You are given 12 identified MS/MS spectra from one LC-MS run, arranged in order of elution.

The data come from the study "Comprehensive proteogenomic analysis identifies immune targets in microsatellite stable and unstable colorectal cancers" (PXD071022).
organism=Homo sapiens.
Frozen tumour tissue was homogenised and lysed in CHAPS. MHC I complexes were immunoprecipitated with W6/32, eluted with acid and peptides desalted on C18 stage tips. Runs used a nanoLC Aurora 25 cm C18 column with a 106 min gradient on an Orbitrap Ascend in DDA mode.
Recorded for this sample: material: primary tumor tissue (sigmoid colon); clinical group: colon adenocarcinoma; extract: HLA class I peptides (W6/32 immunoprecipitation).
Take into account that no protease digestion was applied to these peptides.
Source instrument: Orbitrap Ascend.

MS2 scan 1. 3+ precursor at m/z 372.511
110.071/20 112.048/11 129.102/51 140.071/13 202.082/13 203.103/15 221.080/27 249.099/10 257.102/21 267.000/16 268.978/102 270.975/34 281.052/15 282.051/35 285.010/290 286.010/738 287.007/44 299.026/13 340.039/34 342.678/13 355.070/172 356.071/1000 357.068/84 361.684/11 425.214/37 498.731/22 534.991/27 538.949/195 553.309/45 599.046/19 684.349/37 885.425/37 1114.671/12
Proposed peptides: {"TESNMKSRY": "highly likely"}
Mods: none
Theoretical neutral mass: 1114.5077 Da
Species: Homo sapiens
Measured neutral mass: 1114.511 Da
Explained peaks:
y4+	553.309
y5+	684.349
y3+	425.214
y7+	885.425
y8-H2O++	498.731
a2+	203.103
y5++	342.678

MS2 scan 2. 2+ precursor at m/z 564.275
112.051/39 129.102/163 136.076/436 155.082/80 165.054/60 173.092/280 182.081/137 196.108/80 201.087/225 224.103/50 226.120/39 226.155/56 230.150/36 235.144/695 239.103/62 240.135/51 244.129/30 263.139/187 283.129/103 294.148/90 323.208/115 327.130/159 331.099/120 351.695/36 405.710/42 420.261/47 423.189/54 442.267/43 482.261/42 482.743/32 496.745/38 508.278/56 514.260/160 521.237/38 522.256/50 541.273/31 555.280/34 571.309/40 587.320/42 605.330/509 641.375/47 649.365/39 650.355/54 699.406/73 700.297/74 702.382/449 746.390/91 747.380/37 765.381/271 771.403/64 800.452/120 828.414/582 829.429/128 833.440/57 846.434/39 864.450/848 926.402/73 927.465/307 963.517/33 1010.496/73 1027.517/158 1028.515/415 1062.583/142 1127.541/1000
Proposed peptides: {"AEVKKMDSGY": "highly likely"}
Mods: none
Theoretical neutral mass: 1126.5329 Da
Species: Homo sapiens
Measured neutral mass: 1126.535 Da
Explained peaks:
precursor+	1127.541
imm(Y)	136.076
y8+	927.465
a2+	173.092
b2+	201.087
y1+	182.081
y6+	700.297
y2+	239.103
Looks chimeric with: VYVDKVEKM[Oxidation] [z=2] - b2+ 263.139, y2+ 294.148, y3+ 423.189, y4+ 522.256, b5+ 605.330, y5+ 650.355, y6+ 765.381, b7+ 833.440, y7+ 864.450, y8+ 1027.517

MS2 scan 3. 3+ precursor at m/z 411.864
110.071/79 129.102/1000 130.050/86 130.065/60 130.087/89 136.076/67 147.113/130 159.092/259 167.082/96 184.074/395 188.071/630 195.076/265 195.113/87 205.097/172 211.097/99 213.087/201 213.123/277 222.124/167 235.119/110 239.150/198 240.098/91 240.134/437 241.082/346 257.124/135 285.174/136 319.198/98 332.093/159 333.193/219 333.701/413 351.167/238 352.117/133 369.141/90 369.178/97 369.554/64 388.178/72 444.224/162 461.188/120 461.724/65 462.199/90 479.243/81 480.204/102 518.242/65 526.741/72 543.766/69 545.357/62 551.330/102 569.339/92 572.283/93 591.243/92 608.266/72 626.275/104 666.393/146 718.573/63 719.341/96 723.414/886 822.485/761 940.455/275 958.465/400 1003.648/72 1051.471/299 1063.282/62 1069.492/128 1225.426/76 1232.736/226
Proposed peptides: {"EEQKEEQKW": "highly likely"}
Mods: none
Theoretical neutral mass: 1232.5673 Da
Species: Homo sapiens
Measured neutral mass: 1232.570 Da
Explained peaks:
y7-NH3+	958.465
b2-H2O+	241.082
imm(W)	159.092
y5-H2O++	351.167
y2+	333.193
y1+	205.097
y3-NH3+	444.224
b5-H2O+	626.275
y5+	719.341
y4-H2O+	572.283
b3-H2O+	369.141
y7-H2O++	479.243
y8-H2O++	543.766

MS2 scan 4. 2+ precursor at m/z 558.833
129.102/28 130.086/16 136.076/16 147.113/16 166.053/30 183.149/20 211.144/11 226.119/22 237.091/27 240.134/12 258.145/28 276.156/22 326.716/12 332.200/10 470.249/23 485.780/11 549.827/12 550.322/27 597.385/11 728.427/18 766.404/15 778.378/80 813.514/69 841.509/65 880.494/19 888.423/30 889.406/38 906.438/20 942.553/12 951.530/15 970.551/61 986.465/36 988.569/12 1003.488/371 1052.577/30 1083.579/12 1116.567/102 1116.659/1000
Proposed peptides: {"RLKAQMIEK": "highly likely"}
Mods: none
Theoretical neutral mass: 1115.6485 Da
Species: Homo sapiens
Measured neutral mass: 1115.651 Da
Explained peaks:
precursor+	1116.659
a7+	813.514
b7+	841.509
b8+	970.551
y1-H2O+	129.102
y2-H2O+	258.145
precursor-NH3++	550.322
y2+	276.156
b6+	728.427
y1+	147.113
y1-NH3+	130.086
precursor-H2O++	549.827
y8-H2O+	942.553
b5+	597.385
b8++	485.780
Looks chimeric with: LPQGEKVQAM[Oxidation] [z=2] - y1+ 166.053, b2+ 211.144, y2+ 237.091, y7+ 778.378, b8+ 880.494, y8+ 906.438, b9+ 951.530, y9+ 1003.488

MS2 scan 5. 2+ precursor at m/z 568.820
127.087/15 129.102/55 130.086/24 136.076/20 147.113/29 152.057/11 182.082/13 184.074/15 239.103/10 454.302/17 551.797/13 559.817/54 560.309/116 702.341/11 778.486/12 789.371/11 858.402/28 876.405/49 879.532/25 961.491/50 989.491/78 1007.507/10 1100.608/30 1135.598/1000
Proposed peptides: {"QETDIFKKK": "highly likely"}
Mods: none
Theoretical neutral mass: 1135.6237 Da
Species: Homo sapiens
Measured neutral mass: 1135.625 Da
Explained peaks:
precursor-NH3++	560.309
y1-H2O+	129.102
precursor-H2O++	559.817
y1+	147.113
y7+	879.532
y1-NH3+	130.086
y6+	778.486

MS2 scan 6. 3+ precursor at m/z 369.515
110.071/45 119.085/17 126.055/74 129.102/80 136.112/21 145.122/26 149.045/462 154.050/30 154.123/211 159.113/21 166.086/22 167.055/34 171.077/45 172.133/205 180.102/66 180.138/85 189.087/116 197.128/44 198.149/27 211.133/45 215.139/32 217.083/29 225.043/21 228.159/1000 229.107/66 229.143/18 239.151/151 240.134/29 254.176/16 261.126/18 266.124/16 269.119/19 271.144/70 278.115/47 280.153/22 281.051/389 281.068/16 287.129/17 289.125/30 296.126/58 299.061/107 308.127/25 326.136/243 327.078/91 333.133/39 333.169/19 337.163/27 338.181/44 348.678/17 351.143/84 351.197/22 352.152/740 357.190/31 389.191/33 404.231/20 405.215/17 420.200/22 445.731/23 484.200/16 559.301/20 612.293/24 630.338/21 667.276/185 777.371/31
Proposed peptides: {"SEIM[Oxidation]AHQKF": "highly likely"}
Mods: oxidation on M4
Theoretical neutral mass: 1105.5226 Da
Species: Homo sapiens
Measured neutral mass: 1105.523 Da
Explained peaks:
a2+	189.087
imm(H)	110.071
y6++	389.191
y6+	777.371
y6-CH4SO++	357.190
b2+	217.083
y7++	445.731
y4++	280.153
y1+	166.086
y5+	630.338
y4+	559.301
y3-H2O+	404.231
y3-NH3+	405.215

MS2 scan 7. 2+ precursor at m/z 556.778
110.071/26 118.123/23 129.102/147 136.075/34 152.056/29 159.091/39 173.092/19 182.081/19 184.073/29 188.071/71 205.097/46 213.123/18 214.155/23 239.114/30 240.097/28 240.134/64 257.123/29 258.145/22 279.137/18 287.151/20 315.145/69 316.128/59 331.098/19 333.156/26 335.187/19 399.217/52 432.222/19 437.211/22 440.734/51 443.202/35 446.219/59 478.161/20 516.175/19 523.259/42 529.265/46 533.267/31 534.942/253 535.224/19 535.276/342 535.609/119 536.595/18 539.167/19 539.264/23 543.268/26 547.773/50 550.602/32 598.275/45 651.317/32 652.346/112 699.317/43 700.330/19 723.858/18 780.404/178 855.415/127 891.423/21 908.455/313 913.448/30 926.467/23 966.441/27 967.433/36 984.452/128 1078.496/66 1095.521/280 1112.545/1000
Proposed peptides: {"KEGVTHQQW": "almost certain"}
Mods: none
Theoretical neutral mass: 1111.5411 Da
Species: Homo sapiens
Measured neutral mass: 1111.541 Da
Explained peaks:
precursor+	1112.545
b8+	908.455
b7+	780.404
y8+	984.452
y7+	855.415
b6+	652.346
y2-H2O+	315.145
b2-H2O+	240.134
b8-NH3++	446.219
y2-NH3+	316.128
precursor-H2O++	547.773
y1+	205.097
y4+	598.275
y5+	699.317
imm(W)	159.091
y8-NH3+	967.433
y3-H2O+	443.202
y8-H2O+	966.441
y2+	333.156
imm(H)	110.071
b2+	258.145
b8-NH3+	891.423

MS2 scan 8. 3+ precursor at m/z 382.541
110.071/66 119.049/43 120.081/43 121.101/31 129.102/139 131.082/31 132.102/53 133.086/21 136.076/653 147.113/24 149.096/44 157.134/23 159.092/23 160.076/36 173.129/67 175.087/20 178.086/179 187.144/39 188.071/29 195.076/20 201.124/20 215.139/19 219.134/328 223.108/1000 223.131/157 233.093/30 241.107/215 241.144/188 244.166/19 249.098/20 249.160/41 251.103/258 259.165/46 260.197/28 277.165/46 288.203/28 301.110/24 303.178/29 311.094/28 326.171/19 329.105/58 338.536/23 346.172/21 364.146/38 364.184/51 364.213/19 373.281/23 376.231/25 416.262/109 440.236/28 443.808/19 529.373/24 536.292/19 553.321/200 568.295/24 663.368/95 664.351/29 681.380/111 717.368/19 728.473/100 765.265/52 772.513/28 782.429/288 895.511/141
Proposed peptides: {"SYLTQHQRI": "almost certain"}
Mods: none
Theoretical neutral mass: 1144.5989 Da
Measured neutral mass: 1144.601 Da
Explained peaks:
a2+	223.108
imm(Y)	136.076
y6+	782.429
b2+	251.103
y4+	553.321
y7+	895.511
y5+	681.380
y3+	416.262
imm(H)	110.071
y1+	132.102
b3+	364.184
y4++	277.165
internal LT-CO	187.144
b2-H2O+	233.093
y5-NH3+	664.351
y2+	288.203
b3-H2O+	346.172
internal LT	215.139
y4-NH3+	536.292

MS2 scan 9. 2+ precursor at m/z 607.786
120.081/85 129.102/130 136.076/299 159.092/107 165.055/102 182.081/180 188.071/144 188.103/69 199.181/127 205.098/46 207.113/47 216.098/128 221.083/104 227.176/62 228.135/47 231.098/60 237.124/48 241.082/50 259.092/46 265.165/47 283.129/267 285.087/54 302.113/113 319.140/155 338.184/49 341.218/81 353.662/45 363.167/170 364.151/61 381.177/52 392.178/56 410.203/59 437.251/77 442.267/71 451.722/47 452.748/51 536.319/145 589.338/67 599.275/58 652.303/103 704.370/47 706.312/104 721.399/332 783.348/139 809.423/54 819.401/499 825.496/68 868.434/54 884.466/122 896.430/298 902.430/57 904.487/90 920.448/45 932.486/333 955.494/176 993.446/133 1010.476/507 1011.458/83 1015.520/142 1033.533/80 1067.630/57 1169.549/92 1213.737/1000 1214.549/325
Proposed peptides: {"KEQEHMINW": "almost certain"}
Mods: none
Theoretical neutral mass: 1213.5550 Da
Species: Homo sapiens
Measured neutral mass: 1213.557 Da
Explained peaks:
b8+	1010.476
b7+	896.430
y2+	319.140
b6+	783.348
b8-NH3+	993.446
y2-NH3+	302.113
imm(W)	159.092
b5+	652.303
precursor-NH3++	599.275
b6++	392.178
a7+	868.434
y1+	205.098
Looks chimeric with: EEAYNAVVRY [z=2] - y1+ 182.081, b2+ 259.092, y2+ 338.184, y3+ 437.251, y4+ 536.319, y6+ 721.399, y7+ 884.466

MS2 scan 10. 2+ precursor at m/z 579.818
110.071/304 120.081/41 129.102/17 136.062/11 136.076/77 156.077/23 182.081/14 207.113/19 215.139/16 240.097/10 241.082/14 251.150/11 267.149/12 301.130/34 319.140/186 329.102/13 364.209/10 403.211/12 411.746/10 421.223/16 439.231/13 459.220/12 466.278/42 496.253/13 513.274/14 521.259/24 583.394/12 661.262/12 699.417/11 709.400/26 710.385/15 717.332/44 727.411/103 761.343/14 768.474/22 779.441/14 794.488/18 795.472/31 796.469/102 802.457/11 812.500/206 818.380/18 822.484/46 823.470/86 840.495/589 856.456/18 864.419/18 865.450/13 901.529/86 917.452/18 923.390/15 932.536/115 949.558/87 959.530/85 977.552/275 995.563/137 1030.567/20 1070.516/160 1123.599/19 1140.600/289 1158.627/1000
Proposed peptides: {"QEVRLTIHY": "almost certain"}
Mods: none
Theoretical neutral mass: 1157.6193 Da
Species: Homo sapiens
Measured neutral mass: 1157.621 Da
Explained peaks:
precursor+	1158.627
b7+	840.495
imm(H)	110.071
b8+	977.552
a7+	812.500
y2+	319.140
b6+	727.411
a8+	949.558
b7-NH3+	823.470
y7+	901.529
imm(Y)	136.076
b7-H2O+	822.484
y2-H2O+	301.130
b6-H2O+	709.400
y8+	1030.567
internal LT	215.139
b6-NH3+	710.385
y1+	182.081
b2-NH3+	241.082
b4+	513.274
b4-NH3+	496.253
internal IH	251.150
y6+	802.457
a6+	699.417
b6++	364.209
b7-H2O++	411.746
b2-H2O+	240.097

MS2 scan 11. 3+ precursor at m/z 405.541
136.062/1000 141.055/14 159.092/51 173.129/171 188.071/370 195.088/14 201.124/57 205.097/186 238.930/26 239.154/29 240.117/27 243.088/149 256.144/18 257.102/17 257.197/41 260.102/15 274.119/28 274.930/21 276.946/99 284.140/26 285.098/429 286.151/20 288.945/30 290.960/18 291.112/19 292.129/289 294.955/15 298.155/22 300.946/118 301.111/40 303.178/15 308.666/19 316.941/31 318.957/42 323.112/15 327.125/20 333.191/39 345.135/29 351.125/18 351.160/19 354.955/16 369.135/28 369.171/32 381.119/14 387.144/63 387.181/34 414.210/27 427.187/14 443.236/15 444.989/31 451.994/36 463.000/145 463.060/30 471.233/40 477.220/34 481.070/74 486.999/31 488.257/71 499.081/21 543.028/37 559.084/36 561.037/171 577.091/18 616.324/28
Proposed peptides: {"REQGQPWKW": "highly likely"}
Mods: none
Theoretical neutral mass: 1213.5992 Da
Species: Homo sapiens
Measured neutral mass: 1213.601 Da
Explained peaks:
y1+	205.097
imm(W)	159.092
b4+	471.233
y2+	333.191
y4+	616.324
b3+	414.210
b2+	286.151
y4++	308.666
a4+	443.236

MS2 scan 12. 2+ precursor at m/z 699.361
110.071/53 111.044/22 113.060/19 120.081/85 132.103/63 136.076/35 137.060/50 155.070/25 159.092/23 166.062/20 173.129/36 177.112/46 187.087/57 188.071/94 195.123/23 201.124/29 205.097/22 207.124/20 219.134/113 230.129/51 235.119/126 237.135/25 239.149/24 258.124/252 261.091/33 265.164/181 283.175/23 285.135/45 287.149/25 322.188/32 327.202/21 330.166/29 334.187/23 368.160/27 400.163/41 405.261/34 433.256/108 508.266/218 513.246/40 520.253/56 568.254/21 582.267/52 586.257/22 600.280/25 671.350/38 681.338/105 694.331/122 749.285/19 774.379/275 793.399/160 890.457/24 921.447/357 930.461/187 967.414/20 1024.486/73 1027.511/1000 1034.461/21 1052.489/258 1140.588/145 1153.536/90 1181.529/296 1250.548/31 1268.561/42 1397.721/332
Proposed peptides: {"AWLPHVADFRW": "almost certain"}
Mods: none
Theoretical neutral mass: 1396.7040 Da
Species: Homo sapiens
Measured neutral mass: 1396.707 Da
Explained peaks:
y8+	1027.511
precursor+	1397.721
b2+	258.124
y3+	508.266
y7+	930.461
y6+	793.399
y9+	1140.588
y5+	694.331
imm(F)	120.081
y1-H2O+	187.087
internal PHVAD	520.253
imm(H)	110.071
a2+	230.129
b8+	890.457
internal PHV	334.187
imm(W)	159.092
y1+	205.097
Looks chimeric with: RYLPEDFMESL [z=2] - y1+ 132.103, y2+ 219.134, b3+ 433.256, b6+ 774.379, b7+ 921.447, y8+ 967.414, b8+ 1052.489, b9+ 1181.529, b10+ 1268.561